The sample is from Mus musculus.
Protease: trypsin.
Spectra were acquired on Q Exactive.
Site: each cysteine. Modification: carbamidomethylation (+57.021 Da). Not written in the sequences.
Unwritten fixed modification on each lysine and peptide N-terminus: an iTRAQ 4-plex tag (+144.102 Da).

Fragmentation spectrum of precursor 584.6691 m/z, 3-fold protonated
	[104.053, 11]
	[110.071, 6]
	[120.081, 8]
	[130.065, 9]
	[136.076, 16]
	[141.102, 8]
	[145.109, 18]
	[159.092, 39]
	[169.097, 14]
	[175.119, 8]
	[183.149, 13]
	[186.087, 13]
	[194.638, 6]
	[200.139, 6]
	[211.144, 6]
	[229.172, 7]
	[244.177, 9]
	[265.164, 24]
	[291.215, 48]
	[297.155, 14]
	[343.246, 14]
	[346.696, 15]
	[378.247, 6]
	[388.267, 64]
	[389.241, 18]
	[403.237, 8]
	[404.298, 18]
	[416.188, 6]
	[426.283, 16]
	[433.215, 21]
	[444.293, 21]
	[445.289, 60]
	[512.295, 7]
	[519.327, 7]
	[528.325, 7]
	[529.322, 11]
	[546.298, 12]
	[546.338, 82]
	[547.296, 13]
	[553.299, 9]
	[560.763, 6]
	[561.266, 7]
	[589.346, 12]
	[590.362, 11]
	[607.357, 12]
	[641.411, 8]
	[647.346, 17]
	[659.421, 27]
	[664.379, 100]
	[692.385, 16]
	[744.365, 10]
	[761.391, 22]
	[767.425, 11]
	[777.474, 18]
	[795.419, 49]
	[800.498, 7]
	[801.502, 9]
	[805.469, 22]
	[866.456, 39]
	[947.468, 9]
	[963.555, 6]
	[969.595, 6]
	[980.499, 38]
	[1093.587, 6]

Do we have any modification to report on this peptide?
No, nothing to report.

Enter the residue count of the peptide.
A total of 14 residues.

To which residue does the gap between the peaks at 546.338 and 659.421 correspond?
With a residue mass of 113.084, leucine or isoleucine (L/I) matches the gap of 113.083.

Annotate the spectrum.
b5 = 664.379, y4 = 546.338, y2 = 388.267, y3 = 445.289, b6 = 795.419, y1 = 291.215, b7 = 866.456, b8 = 980.499, y5 = 659.421, b3 = 444.293, intact tag = 145.109, b3-H2O = 426.283, imm(Y) = 136.076, b2 = 343.246, AN internal = 186.087, b4 = 607.357, b4-H2O = 589.346, a6 = 767.425, imm(M) = 104.053, b1 = 244.177, y5-H2O = 641.411, y4-H2O = 528.325, b9 = 1093.587, y6-NH3++ = 378.247, y2++ = 194.638

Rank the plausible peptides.
VVTYGMANLLTGPK
Match probability: 0.99
Competing matches: none found